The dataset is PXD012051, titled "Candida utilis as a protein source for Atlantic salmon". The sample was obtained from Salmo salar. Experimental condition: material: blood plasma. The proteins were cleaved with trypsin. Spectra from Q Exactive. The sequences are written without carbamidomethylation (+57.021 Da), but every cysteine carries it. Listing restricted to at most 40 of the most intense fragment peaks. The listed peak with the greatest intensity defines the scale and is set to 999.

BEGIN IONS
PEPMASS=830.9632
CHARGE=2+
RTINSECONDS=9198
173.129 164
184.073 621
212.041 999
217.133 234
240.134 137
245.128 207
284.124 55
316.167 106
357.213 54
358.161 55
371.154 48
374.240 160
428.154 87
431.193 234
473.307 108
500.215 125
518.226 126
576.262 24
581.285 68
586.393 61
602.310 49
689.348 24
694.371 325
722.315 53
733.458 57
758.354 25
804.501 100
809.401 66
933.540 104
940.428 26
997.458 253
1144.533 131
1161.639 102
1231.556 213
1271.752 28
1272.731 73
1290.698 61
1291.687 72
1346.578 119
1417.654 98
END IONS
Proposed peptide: AVSLEDLEAFLVNLK, firm
Chemical formula: C76H125N17O24; Calculated mass: 1659.9083 Da; Precursor error: +2.1 ppm; Explained intensity: 17%; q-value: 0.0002; Source protein: Apolipoprotein B-100 isoform X1 (apobb.1, A0A1S3M8X5); Location: 2025-2039; Species: Salmo salar; Termini: one end was not made by the enzyme
Fragment matches: b3-18 = 240.134, y3-17 = 357.213, y3 = 374.240, y4 = 473.307, y5 = 586.393, y6 = 733.458, y7 = 804.501, y8 = 933.540, y10 = 1161.639, y11 = 1290.698